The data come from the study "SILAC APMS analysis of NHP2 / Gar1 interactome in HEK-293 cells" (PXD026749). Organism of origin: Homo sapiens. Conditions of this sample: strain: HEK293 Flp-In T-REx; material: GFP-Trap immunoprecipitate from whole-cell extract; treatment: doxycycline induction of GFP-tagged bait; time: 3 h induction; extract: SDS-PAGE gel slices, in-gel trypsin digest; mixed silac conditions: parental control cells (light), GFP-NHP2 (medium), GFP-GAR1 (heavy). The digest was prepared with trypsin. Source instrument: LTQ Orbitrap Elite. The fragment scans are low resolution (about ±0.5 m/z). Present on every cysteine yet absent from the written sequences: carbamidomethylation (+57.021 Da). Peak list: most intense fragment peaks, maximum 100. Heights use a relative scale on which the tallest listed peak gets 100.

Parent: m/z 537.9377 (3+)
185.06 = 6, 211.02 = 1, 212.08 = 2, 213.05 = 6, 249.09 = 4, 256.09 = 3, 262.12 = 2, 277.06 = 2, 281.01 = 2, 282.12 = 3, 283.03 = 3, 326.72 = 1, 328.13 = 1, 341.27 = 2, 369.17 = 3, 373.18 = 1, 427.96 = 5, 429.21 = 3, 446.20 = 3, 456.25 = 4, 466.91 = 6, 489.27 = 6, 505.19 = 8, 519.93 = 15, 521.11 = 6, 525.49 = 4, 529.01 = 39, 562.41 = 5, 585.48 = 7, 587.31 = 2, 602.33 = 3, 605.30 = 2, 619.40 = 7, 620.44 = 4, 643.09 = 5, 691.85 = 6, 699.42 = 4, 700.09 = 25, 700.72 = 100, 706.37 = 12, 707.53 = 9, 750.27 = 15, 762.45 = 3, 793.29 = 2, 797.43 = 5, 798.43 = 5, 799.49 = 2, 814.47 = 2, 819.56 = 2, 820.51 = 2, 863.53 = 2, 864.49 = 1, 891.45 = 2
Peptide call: IVDDLK(+8)DEAEQYR(+10) (prob. 0.99)
Mods: a heavy SILAC label on K6 and a heavy SILAC label on R13 | Monoisotopic mass: 1610.7907 Da | Mass error: +0.4 ppm | Bond coverage: 6 of 12 | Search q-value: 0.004 | Protein's organism: Homo sapiens | Observed mass: 1610.791 Da | Residues whose order the peaks leave open: K6-A9, E10-R13
Peak annotations:
213.05,b2
519.93,y8-H2O^2
529.01,y8^2
585.48,y9^2
605.30,y4
643.09,y10^2
700.72,y11^2
750.27,y12^2